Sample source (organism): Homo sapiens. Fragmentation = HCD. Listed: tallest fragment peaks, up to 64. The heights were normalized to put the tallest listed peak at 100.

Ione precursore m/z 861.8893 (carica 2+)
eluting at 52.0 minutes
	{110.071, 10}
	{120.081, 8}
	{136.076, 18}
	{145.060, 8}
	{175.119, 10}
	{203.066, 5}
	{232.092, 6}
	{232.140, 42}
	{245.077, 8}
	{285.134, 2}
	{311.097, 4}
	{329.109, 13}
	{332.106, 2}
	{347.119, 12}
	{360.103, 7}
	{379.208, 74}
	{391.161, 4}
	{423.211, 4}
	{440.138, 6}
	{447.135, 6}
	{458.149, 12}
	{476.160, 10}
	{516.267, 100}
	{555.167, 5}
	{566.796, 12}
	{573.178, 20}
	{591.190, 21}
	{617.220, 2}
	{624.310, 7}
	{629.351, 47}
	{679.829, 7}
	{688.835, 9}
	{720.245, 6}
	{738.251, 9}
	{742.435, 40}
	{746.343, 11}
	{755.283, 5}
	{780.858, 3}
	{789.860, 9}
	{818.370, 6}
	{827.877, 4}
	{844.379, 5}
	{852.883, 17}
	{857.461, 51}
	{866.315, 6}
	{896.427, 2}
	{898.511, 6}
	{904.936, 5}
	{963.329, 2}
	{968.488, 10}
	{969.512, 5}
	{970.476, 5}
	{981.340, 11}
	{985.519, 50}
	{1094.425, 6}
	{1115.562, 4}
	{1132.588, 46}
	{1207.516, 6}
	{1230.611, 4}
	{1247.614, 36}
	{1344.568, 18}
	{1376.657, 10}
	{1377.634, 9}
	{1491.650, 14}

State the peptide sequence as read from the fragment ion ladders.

Neutral mass 1721.764 Da (precursor m/z 861.8893, 2+).

The y series goes from the C-terminus, and its starting value is water plus a proton (19.018):
y1 175.119: +156.101 = R
y2 232.140: +57.021 = G
y3 379.208: +147.068 = F
y4 516.267: +137.059 = H
y5 629.351: +113.084 = L/I
y6 742.435: +113.084 = L/I
y7 857.461: +115.026 = D
y8 985.519: +128.058 = Q
y9 1132.588: +147.069 = F
y10 1247.614: +115.026 = D
y11 1376.657: +129.043 = E
Delta (MH+ - last y): 346.11 = a gap that could be C(+57.02) + W

b series, N-terminal residue first, counted from a proton (1.007):
b2 145.060: +144.053 = a gap that could be G + S
b3 232.092: +87.032 = S
b4 347.119: +115.027 = D
b5 476.160: +129.041 = E
b6 591.190: +115.030 = D
b7 738.251: +147.061 = F
b8 866.315: +128.064 = Q
b9 981.340: +115.025 = D
b10 1094.425: +113.085 = L/I
b11 1207.516: +113.091 = L/I
b12 1344.568: +137.052 = H
From the last b ion to the whole peptide (MH+, less water): 360.19 = a gap of unknown composition

These singly charged ions give only part of the sequence: [gap 144.053]SDEDFQDLLHFGR. Each L may be isoleucine.

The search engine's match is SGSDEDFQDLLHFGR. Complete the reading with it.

SG accounts for the 144.053 gap (calc. 144.053).
The whole peptide comes to 1721.765 Da, against 1721.764 measured.

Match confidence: 99%
Peak labels: 110.07 H immonium | 120.08 F immonium | 145.06 b2 | 175.12 y1 | 203.07 internal SD | 232.09 b3 | 232.14 y2 | 245.08 internal DE | 285.13 internal HF | 329.11 b4-H2O | 332.11 internal SDE | 347.12 b4 | 360.10 internal DED | 379.21 y3 | 391.16 internal DFQ | 447.14 internal SDED | 458.15 b5-H2O | 476.16 b5 | 516.27 y4 | 566.80 y9²⁺ | 573.18 b6-H2O | 591.19 b6 | 624.31 y10²⁺ | 629.35 y5 | 679.83 y11-H2O²⁺ | 688.84 y11²⁺ | 720.25 b7-H2O | 738.25 b7 | 742.44 y6 | 746.34 y12²⁺ | 780.86 y13-H2O²⁺ | 789.86 y13²⁺ | 818.37 y14²⁺ | 852.88 precursor-H2O²⁺ | 857.46 y7 | 866.32 b8 | 963.33 b9-H2O | 968.49 y8-NH3 | 981.34 b9 | 985.52 y8 | 1094.43 b10 | 1115.56 y9-NH3 | 1132.59 y9 | 1207.52 b11 | 1247.61 y10 | 1344.57 b12 | 1376.66 y11